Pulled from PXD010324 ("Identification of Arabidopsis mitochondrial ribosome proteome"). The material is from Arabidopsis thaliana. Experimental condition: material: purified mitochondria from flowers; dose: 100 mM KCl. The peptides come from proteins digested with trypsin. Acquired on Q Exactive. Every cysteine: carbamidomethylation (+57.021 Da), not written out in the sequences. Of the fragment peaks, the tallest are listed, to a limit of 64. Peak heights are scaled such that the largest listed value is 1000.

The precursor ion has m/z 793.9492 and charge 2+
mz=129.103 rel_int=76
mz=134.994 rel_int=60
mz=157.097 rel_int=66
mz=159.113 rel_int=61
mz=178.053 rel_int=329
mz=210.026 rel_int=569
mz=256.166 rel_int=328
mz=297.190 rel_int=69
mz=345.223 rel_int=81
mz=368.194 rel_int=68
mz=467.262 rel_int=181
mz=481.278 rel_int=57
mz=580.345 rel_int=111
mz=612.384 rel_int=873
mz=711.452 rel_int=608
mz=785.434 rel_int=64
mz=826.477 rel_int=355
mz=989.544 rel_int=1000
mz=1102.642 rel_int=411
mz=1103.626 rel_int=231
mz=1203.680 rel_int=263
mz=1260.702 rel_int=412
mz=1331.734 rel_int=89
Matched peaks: [(345.223, "y3"), (612.384, "y6"), (711.452, "y7"), (826.477, "y8"), (989.544, "y9"), (1203.680, "y11"), (1260.702, "y12"), (1331.734, "y13"), (157.097, "b2"), (256.166, "b3"), (467.262, "b6-H2O"), (580.345, "b7-H2O"), (129.103, "a2"), (785.434, "precursor-NH3++")]
Suggested sequence: VGVAGTIYDVPGIVAR
Confidence: 99%
Next best: none close
PTMs: none
Elemental formula: C72H119N19O21
Calculated mass: 1585.8828 Da
Mass error: +0.7 ppm
Share of listed intensity explained: 71%
Measured neutral mass: 1585.884 Da
Order taken from the database: V1-G2, T6-I7, P11-I13, V14-R16